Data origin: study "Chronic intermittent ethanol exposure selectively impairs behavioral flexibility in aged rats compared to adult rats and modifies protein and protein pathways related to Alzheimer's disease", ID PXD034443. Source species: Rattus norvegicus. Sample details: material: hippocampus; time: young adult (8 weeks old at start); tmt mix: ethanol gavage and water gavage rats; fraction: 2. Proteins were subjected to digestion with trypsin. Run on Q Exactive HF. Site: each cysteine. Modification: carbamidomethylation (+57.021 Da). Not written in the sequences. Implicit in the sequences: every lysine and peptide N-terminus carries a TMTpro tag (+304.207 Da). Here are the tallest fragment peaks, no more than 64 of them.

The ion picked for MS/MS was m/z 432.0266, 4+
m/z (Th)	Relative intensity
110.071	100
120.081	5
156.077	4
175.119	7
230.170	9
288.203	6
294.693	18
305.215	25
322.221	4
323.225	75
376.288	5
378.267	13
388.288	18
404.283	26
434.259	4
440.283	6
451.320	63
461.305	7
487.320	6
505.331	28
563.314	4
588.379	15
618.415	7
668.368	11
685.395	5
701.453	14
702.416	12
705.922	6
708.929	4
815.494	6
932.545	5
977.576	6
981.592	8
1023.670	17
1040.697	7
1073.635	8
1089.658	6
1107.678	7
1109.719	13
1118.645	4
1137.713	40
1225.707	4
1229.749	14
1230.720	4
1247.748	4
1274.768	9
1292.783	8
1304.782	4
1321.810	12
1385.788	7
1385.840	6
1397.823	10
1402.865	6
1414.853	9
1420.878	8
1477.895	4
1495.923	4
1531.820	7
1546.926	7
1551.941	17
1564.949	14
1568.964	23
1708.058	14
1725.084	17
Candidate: VTLLDIMIAK (95%)
PTMs: only the fixed ones
Calculated monoisotopic mass: 1724.0767 Da
Backbone bonds with an ion: 5 of 9
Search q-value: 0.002
Protein: Ataxin-10 (Atxn10, Q9ER24)
Position in protein: 244-253
Organism: Rattus norvegicus
Precursor neutral mass: 1724.077 Da
Order not shown by the fragments: L4-D5, I6-A9
Peak labels: {"y1": 451.32, "y5^2+": 440.28, "y7": 1107.68, "y9": 1321.81, "b1": 404.28, "b2": 505.33, "b3": 618.42, "b9": 1274.77, "y7-H2O": 1089.66, "y9-NH3": 1304.78, "b2-H2O": 487.32, "a1": 376.29, "precursor": 1725.08, "tag ion": 305.22}